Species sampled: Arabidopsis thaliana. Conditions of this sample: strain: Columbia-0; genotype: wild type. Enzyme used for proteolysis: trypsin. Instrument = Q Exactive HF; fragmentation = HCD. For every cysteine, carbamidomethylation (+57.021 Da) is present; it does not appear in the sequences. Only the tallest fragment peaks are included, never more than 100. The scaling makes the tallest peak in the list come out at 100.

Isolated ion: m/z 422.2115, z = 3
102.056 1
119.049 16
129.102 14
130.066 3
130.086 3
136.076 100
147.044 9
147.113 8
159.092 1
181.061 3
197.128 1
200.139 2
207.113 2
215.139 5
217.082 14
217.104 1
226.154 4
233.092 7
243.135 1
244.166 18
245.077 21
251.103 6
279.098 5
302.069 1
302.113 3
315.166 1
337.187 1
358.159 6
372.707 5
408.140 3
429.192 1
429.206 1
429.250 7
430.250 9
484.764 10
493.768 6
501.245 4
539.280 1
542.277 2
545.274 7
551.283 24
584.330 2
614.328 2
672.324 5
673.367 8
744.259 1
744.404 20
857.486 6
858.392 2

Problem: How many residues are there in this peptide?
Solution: It contains 10 residues.

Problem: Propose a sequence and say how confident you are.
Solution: YDEIAKDWPK
Chance of being right: 0.99

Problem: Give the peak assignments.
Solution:
102.056  immonium E
129.102  y1-H2O+
130.086  y1-NH3+
136.076  immonium Y
147.113  y1+
159.092  immonium W
200.139  internal-AK
207.113  y3-NH3++
215.139  internal-EI-CO
217.082  internal-DE-CO
226.154  y2-H2O+
243.135  internal-EI
244.166  y2+
245.077  internal-DE
251.103  a2+
279.098  b2+
302.113  internal-DW
315.166  internal-AKD
337.187  y5++
358.159  internal-DEI
372.707  y6++
408.140  b3+
429.250  y7++
430.250  y3+
484.764  y8-H2O++
493.768  y8++
501.245  internal-AKDW
542.277  y9-H2O++
545.274  y4+
551.283  y9++
673.367  y5+
744.404  y6+
857.486  y7+